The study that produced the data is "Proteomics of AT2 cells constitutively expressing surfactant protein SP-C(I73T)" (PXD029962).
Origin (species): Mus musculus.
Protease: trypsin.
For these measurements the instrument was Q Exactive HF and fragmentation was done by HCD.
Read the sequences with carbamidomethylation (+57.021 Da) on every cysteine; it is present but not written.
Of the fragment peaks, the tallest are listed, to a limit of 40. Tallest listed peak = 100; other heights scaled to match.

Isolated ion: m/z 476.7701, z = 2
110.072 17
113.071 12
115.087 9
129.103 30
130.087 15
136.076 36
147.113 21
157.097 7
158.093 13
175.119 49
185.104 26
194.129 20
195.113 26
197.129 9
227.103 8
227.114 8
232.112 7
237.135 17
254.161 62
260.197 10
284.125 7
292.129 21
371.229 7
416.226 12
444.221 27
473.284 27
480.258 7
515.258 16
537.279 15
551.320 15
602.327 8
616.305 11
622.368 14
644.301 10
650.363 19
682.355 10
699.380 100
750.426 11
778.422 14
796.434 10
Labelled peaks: 158.093 (y1-NH3); 175.119 (y1); 227.103 (internal PE); 237.135 (b2-NH3); 254.161 (b2); 284.125 (internal PEG); 473.284 (y4); 480.258 (b4); 537.279 (b5); 602.327 (y5); 622.368 (a6); 650.363 (b6); 682.355 (y6-NH3); 699.380 (y6); 750.426 (a7); 778.422 (b7)
Possible peptides:
1. PRPEGLQR (confidence 99%)
Elemental formula: C40H69N15O12; Mass error: +0.7 ppm; Backbone bonds with an ion: 6 of 7; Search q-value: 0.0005; Species: Mus musculus; Precursor neutral mass: 951.526 Da; Specificity: one end was not made by the enzyme; Residues the ladder does not order: P1-R2